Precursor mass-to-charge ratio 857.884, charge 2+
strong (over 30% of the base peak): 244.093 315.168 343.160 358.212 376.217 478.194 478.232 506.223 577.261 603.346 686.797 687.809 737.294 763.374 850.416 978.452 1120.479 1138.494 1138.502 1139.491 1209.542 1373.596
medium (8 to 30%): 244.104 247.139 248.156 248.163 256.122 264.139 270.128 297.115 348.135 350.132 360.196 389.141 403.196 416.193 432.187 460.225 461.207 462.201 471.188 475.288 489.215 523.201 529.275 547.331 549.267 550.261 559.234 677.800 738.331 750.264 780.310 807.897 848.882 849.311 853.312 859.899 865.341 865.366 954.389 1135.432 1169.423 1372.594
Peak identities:
y2	248.163
y3	376.217
y4	475.288
y6	603.346
y7	763.374
y8	850.416
y9	978.452
y10	1138.494
y11	1209.542
y12	1372.594
y12 2+	686.797
b3	244.093
b4	343.160
b5	506.223
b6	577.261
b7	737.294
b8	865.341
b11	1169.423
y3-H2O	358.212
y10-H2O	1120.479
y12-H2O 2+	677.800
a6	549.267
parent-H2O 2+	848.882
y10 isotope	1139.491
Top candidate: DGAVYAC[Carbamidomethyl]QSC[Carbamidomethyl]GAVQTK
Posterior probability: 0.99
PTMs: carbamidomethylation on C7 and carbamidomethylation on C10
Elemental formula: C69H111N21O26S2
Monoisotopic mass: 1713.7451 Da
Explained intensity: 59%
Protein: DNA repair protein RadA (radA, A0A0H3C7A4)
Protein positions: 4-19
Organism: Caulobacter vibrioides
Observed mass: 1713.753 Da
Residues whose order the peaks leave open: D1-A3, T15-K16

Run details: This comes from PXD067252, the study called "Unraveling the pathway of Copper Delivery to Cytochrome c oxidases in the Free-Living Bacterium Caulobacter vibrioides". The sample derives from Caulobacter vibrioides NA1000. Conditions of this sample: strain: NA1000; material: whole cells. Enzyme: trypsin. Mass spectrometer: timsTOF Pro.